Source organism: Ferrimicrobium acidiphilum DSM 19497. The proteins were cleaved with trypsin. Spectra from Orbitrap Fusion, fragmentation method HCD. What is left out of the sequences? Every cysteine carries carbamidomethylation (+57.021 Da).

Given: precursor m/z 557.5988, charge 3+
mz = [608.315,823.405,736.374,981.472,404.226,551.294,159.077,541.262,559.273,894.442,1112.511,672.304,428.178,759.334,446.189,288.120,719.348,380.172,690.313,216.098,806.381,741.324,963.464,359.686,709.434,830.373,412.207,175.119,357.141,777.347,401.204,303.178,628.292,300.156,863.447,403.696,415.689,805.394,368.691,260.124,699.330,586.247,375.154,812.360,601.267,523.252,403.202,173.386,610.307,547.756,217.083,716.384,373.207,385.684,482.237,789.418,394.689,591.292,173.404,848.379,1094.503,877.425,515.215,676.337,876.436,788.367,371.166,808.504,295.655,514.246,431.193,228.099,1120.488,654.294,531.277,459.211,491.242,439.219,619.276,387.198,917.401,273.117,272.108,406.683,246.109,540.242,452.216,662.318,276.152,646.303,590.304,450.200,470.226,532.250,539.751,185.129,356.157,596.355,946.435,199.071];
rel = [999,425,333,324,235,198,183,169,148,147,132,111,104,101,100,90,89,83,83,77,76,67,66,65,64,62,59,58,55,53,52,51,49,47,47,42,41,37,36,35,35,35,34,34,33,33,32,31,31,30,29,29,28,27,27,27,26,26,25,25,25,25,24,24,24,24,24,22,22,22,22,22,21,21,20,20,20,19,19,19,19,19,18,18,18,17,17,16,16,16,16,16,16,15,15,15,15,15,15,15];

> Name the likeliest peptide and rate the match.
#1 SATDALMSASQGFTQR, 99%

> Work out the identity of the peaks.
159.077,b2
175.119,y1
199.071,internal TD-H2O
216.098,internal SQ
217.083,internal TD
228.099,internal SAS-H2O
246.109,internal SAS
260.124,b3
273.117,internal SQG
276.152,y4²⁺
288.120,internal ATD
295.655,y5-H2O²⁺
300.156,internal DAL
303.178,y2
357.141,b4-H2O
359.686,y6-H2O²⁺
368.691,y6²⁺
375.154,b4
387.198,y3-NH3
401.204,internal TDAL
403.202,y7-H2O²⁺
403.696,y7-NH3²⁺
404.226,y3
412.207,y7²⁺
428.178,b5-H2O
431.193,internal DALM
446.189,b5
482.237,y9-H2O²⁺
491.242,y9²⁺
531.277,a6
541.262,b6-H2O
547.756,y10-H2O²⁺
551.294,y4
559.273,b6
590.304,y5-H2O
591.292,y5-NH3
608.315,y5
662.318,a7
672.304,b7-H2O
690.313,b7
719.348,y6-NH3
736.374,y6
759.334,b8-H2O
777.347,b8
805.394,y7-H2O
806.381,y7-NH3
823.405,y7
830.373,b9-H2O
848.379,b9
876.436,y8-H2O
877.425,y8-NH3
894.442,y8
917.401,b10-H2O
963.464,y9-H2O
981.472,y9
1094.503,y10-H2O
1112.511,y10
1120.488,b12
Likely interfering peptide: IARPASIVFTEELPK, 3+, precursor 557.65. Ions: b2 185.129, b6 596.355, b7 709.434, y6 716.384, b8 808.504, y7 863.447